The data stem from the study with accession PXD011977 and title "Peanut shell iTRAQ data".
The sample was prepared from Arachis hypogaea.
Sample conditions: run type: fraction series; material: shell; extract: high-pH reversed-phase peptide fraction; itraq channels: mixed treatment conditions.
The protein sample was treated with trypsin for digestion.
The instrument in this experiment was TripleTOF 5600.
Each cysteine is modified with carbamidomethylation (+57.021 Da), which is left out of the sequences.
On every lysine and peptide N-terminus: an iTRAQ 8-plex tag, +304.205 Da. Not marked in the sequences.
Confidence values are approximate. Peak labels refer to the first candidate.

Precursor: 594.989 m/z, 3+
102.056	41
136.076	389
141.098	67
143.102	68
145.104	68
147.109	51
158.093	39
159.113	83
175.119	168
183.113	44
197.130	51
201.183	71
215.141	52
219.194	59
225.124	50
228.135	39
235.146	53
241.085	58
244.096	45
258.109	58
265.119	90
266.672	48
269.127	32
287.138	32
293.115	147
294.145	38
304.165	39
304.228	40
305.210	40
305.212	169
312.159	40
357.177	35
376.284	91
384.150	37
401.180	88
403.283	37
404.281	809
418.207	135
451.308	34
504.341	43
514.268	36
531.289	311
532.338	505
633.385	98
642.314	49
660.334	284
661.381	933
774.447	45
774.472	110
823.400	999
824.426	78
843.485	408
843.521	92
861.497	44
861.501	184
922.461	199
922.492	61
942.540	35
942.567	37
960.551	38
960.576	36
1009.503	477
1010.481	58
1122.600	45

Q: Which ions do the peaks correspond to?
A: 102.056 (imm E); 136.076 (imm Y); 158.093 (y1-17); 175.119 (y1); 228.135 (int(IN)); 244.096 (int(NE)); 258.109 (int(QE)); 265.119 (int(YE-28)); 287.138 (y2-17); 293.115 (int(YE)); 304.165 (y2); 305.212 (tag ion); 357.177 (int(EIN)); 376.284 (a1); 401.180 (y3-17); 404.281 (b1); 418.207 (y3); 504.341 (a2); 514.268 (y4-17); 531.289 (y4); 532.338 (b2); 633.385 (a3); 642.314 (y5-18); 660.334 (y5); 661.381 (b3); 774.472 (b4); 823.400 (y6); 843.485 (b5-18); 861.497 (b5); 922.461 (y7); 942.567 (b6-18); 960.576 (b6); 1009.503 (y8); 1122.600 (y9)

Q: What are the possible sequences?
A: VQELSVYEINER
ID confidence: very high
Also possible: none